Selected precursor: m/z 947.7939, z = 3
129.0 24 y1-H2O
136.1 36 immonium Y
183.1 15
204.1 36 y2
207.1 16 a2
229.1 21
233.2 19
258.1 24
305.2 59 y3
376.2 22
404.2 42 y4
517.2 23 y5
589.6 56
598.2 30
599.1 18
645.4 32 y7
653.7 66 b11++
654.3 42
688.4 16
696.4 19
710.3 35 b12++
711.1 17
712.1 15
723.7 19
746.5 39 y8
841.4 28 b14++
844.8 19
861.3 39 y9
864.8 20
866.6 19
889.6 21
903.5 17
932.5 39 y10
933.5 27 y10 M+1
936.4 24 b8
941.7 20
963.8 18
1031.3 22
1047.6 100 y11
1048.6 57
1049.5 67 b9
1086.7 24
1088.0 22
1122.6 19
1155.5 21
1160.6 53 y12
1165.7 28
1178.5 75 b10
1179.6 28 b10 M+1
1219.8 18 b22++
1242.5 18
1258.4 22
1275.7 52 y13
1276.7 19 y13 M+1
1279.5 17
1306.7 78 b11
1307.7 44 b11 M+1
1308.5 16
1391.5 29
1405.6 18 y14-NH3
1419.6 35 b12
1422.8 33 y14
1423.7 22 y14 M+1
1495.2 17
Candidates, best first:
1. YAIDRDSDLEQIFDIDADTGAIVTGK (99%)
Elemental formula: C123H193N31O46 | Theoretical neutral mass: 2840.3716 Da | Error: -4.1 ppm | Matched intensity: 61% | Species: Mus musculus | Observed mass: 2840.360 Da | Residues whose order the peaks leave open: Y1-D8, G20-A21, G25-K26

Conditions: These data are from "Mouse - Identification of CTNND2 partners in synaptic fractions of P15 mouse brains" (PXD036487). The sample was obtained from Mus musculus. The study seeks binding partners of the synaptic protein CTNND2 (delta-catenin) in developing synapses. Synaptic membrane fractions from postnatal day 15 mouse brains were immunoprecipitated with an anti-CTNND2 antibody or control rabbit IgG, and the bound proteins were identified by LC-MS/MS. Sample conditions: strain: Swiss; material: brain synaptic membrane fraction; time: postnatal day 15. Digested with trypsin. MS instrument: Orbitrap Fusion | fragmentation: HCD. Fragment masses are of low resolution, good to about 0.5 m/z.